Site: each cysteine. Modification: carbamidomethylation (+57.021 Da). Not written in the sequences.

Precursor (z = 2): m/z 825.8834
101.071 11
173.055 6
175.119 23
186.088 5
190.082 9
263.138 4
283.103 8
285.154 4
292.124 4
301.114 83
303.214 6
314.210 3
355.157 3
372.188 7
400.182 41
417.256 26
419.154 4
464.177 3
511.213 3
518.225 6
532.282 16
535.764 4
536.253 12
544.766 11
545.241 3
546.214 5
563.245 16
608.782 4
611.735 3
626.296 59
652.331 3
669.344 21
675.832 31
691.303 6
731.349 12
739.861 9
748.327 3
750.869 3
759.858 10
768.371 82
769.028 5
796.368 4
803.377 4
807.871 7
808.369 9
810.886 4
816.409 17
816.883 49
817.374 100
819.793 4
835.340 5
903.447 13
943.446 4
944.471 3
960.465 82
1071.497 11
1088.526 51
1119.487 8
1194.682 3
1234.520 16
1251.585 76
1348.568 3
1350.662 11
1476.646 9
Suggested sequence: DGQVYQGSFHDNKR (almost certain)
Calculated mass: 1649.7546 Da | Error: -1.4 ppm | Share of listed intensity explained: 91% | Precursor neutral mass: 1649.752 Da | Order not shown by the fragments: none
Marked peaks: Imm-Q (101.07), b2+ (173.06), y1+ (175.12), internal GQ (186.09), internal VY (263.14), b3-H2O+ (283.10), internal GQV (285.15), b3+ (301.11), y2+ (303.21), a4+ (372.19), b4+ (400.18), y3+ (417.26), y4+ (532.28), y9-H2O++ (535.76), y9-NH3++ (536.25), y9++ (544.77), b5-H2O+ (545.24), b5-NH3+ (546.21), b5+ (563.25), y10++ (626.30), y5+ (669.34), y11++ (675.83), b6+ (691.30), y12-NH3++ (731.35), y12++ (739.86), b7+ (748.33), y13-NH3++ (759.86), y13++ (768.37), y6+ (816.41), precursor-H2O++ (816.88), precursor-NH3++ (817.37), y7+ (903.45), y8-NH3+ (943.45), y8+ (960.47), y9-NH3+ (1071.50), y9+ (1088.53), b10+ (1119.49), b11+ (1234.52), y10+ (1251.59), b12+ (1348.57), y11+ (1350.66), b13+ (1476.65)

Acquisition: Experimental condition: run type: standard. The data were collected using HCD fragmentation. Origin: chemical peptide synthesis.